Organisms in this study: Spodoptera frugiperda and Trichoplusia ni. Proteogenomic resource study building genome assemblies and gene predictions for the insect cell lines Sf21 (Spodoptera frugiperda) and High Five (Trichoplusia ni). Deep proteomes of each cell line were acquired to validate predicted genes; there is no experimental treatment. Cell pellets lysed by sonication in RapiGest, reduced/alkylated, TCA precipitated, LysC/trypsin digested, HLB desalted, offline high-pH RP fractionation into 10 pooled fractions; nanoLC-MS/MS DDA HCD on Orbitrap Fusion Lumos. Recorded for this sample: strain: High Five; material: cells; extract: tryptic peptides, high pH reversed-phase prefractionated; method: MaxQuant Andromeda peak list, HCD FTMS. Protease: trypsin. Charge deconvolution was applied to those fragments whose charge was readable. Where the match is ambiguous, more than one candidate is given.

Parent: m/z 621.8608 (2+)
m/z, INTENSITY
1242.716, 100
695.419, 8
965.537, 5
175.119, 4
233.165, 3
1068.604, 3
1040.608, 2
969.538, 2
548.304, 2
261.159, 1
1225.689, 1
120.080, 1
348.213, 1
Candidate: FIMRPPQVVR - 0.90
PTMs: none | Precursor error: +0.3 ppm | Explained intensity: 99% | Precursor neutral mass: 1241.707 Da
Fragment matches:
m/z 120.080: imm. F
m/z 175.119: y1+
m/z 233.165: a2+
m/z 261.159: b2+
m/z 348.213: y6++
m/z 548.304: b4+
m/z 695.419: y6+
m/z 965.537: y8-NH3+
m/z 969.538: b8+
m/z 1040.608: a9+
m/z 1068.604: b9+
m/z 1242.716: precursor+